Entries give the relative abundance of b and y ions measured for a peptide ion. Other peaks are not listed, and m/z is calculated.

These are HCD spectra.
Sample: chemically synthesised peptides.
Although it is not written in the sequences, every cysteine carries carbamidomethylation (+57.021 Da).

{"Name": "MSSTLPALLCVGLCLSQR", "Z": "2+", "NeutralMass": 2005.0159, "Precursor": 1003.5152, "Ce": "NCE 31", "peak_list": [[175.119, 3, "y1"], [219.080, 6, "b2"], [303.178, 2, "y2"], [390.210, 6, "y3"], [407.159, 4, "b4"], [503.294, 2, "y4"], [520.244, 4, "b5"], [663.324, 7, "y5"], [688.333, 1, "b7"], [743.897, 19, "y13++"], [776.408, 4, "y6"], [800.439, 3, "y14++"], [801.417, 2, "b8"], [833.430, 25, "y7"], [932.498, 12, "y8"], [1092.529, 33, "y9"], [1205.613, 28, "y10"], [1318.697, 11, "y11"], [1389.734, 7, "y12"], [1486.787, 100, "y13"], [1599.871, 3, "y14"]]}

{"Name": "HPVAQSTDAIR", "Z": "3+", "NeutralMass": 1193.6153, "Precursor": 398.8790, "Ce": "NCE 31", "peak_list": [[175.119, 34, "y1"], [203.116, 2, "b4++"], [235.119, 38, "b2"], [237.637, 1, "y4++"], [267.145, 4, "b5++"], [288.161, 2, "y5++"], [288.203, 19, "y2"], [334.187, 31, "b3"], [359.240, 71, "y3"], [405.224, 55, "b4"], [474.267, 100, "y4"], [533.283, 24, "b5"], [575.315, 31, "y5"], [620.315, 6, "b6"], [662.347, 38, "y6"]]}

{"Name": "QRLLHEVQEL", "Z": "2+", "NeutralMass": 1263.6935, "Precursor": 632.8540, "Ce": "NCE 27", "peak_list": [[132.102, 15, "y1"], [389.222, 35, "b6++"], [438.756, 21, "b7++"], [502.785, 96, "b8++"], [511.335, 24, "b4"], [567.307, 100, "b9++"], [648.394, 30, "b5"], [754.373, 14, "y6"], [777.437, 36, "b6"], [876.505, 45, "b7"], [1004.564, 21, "b8"]]}

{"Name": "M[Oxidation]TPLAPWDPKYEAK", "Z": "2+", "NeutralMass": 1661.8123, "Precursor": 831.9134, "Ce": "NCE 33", "peak_list": [[147.113, 18, "y1"], [249.090, 29, "b2"], [459.227, 11, "b4"], [510.256, 12, "y4"], [602.803, 12, "y10++"], [735.404, 100, "y6"], [1133.563, 90, "y9"], [1204.600, 11, "y10"], [1414.737, 26, "y12"]]}

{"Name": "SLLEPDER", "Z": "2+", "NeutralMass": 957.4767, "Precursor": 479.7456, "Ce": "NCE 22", "peak_list": [[175.119, 1, "y1"], [201.123, 60, "b2"], [258.624, 6, "y4++"], [304.162, 17, "y2"], [314.207, 26, "b3"], [323.146, 1, "y5++"], [379.688, 19, "y6++"], [419.188, 1, "y3"], [436.230, 3, "y7++"], [443.250, 17, "b4"], [516.241, 99, "y4"], [645.284, 58, "y5"], [655.330, 1, "b6"], [758.368, 100, "y6"]]}

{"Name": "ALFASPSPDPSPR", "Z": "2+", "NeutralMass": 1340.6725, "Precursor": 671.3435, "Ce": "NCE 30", "peak_list": [[175.119, 1, "y1"], [185.128, 17, "b2"], [272.172, 3, "y2"], [332.197, 27, "b3"], [334.672, 4, "y6++"], [378.188, 3, "y7++"], [403.234, 7, "b4"], [426.714, 11, "y8++"], [456.257, 68, "y4"], [470.230, 9, "y9++"], [490.266, 6, "b5"], [571.283, 1, "y5"], [579.283, 1, "y11++"], [668.336, 11, "y6"], [674.351, 1, "b7"], [755.368, 7, "y7"], [852.421, 100, "y8"], [886.430, 1, "b9"], [939.453, 43, "y9"], [1010.490, 26, "y10"], [1157.559, 9, "y11"]]}

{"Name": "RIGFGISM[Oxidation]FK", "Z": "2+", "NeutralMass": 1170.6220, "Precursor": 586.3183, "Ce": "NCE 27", "peak_list": [[147.113, 94, "y1"], [270.192, 11, "b2"], [294.181, 100, "y2"], [322.698, 3, "b6++"], [327.214, 4, "b3"], [366.214, 11, "b7++"], [439.731, 9, "b8++"], [441.217, 20, "y3"], [474.282, 11, "b4"], [513.266, 8, "b9++"], [528.249, 43, "y4"], [531.304, 17, "b5"], [644.388, 83, "b6"], [698.354, 8, "y6"], [731.420, 42, "b7"], [878.455, 86, "b8"], [902.444, 8, "y8"], [1015.528, 15, "y9"], [1025.524, 60, "b9"]]}

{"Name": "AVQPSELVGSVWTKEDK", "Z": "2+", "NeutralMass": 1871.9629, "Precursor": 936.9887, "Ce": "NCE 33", "peak_list": [[147.113, 8, "y1"], [171.113, 46, "b2"], [262.140, 17, "y2"], [299.171, 44, "b3"], [391.182, 19, "y3"], [519.277, 29, "y4"], [612.299, 5, "b6"], [620.325, 37, "y5"], [725.383, 8, "b7"], [739.380, 4, "y13++"], [787.907, 74, "y14++"], [806.404, 52, "y6"], [824.451, 8, "b8"], [851.936, 4, "y15++"], [905.473, 73, "y7"], [992.505, 15, "y8"], [1049.526, 100, "y9"], [1148.595, 54, "y10"], [1261.679, 31, "y11"], [1390.721, 13, "y12"], [1477.753, 12, "y13"], [1574.806, 72, "y14"]]}

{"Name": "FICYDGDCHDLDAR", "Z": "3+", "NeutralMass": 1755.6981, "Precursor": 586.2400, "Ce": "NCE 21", "peak_list": [[175.119, 1, "y1"], [246.156, 9, "y2"], [261.160, 14, "b2"], [361.183, 1, "y3"], [363.680, 1, "y6++"], [421.190, 6, "b3"], [443.695, 3, "y7++"], [474.267, 1, "y4"], [501.209, 1, "y8++"], [529.720, 4, "y9++"], [584.254, 1, "b4"], [584.713, 1, "b9++"], [587.233, 7, "y10++"], [589.294, 1, "y5"], [642.226, 1, "b10++"], [668.765, 20, "y11++"], [699.281, 1, "b5"], [726.353, 1, "y6"], [748.780, 100, "y12++"], [756.282, 3, "b12++"], [805.322, 4, "y13++"], [871.329, 1, "b7"], [886.384, 1, "y7"], [1001.411, 1, "y8"], [1058.432, 1, "y9"], [1173.459, 1, "y10"]]}

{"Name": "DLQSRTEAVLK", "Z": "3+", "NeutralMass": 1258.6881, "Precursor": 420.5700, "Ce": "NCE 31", "peak_list": [[147.113, 46, "y1"], [229.118, 15, "b2"], [260.197, 30, "y2"], [357.177, 1, "b3"], [359.265, 4, "y3"], [408.751, 3, "y7++"], [430.302, 7, "y4"], [452.267, 47, "y8++"], [516.296, 100, "y9++"], [559.345, 1, "y5"], [572.838, 6, "y10++"], [660.393, 3, "y6"], [901.437, 2, "b8"], [1000.506, 1, "b9"]]}